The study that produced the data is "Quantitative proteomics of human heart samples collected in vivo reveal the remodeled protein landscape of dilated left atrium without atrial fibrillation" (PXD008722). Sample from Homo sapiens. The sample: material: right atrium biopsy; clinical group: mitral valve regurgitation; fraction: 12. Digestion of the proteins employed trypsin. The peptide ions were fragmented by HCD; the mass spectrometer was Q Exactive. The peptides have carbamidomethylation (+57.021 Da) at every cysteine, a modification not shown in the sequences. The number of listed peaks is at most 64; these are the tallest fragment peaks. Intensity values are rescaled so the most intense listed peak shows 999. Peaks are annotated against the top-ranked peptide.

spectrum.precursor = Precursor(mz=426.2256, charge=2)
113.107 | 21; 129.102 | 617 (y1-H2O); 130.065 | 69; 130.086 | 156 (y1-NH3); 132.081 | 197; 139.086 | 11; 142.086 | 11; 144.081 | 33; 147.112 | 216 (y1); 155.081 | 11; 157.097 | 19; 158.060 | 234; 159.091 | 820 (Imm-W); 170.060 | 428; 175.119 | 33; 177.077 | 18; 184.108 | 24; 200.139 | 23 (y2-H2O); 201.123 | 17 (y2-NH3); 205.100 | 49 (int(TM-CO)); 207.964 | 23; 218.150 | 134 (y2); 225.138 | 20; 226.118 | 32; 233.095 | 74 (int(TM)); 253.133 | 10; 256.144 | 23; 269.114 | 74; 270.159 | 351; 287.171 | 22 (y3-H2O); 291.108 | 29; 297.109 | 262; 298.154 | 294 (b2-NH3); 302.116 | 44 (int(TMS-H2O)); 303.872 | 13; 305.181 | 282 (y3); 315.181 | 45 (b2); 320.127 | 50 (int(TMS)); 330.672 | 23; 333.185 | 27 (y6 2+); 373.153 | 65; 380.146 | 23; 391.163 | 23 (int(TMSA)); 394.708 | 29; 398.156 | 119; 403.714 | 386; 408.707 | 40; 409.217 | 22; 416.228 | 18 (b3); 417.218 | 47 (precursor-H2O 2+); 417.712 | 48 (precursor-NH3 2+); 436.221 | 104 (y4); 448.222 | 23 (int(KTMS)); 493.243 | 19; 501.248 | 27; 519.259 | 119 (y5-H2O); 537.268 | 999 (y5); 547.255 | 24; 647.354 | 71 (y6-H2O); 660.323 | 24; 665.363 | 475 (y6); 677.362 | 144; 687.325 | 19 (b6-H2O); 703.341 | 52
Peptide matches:
#1 WKTMSAK [very strong]
PTMs: none
Error: -0.5 ppm
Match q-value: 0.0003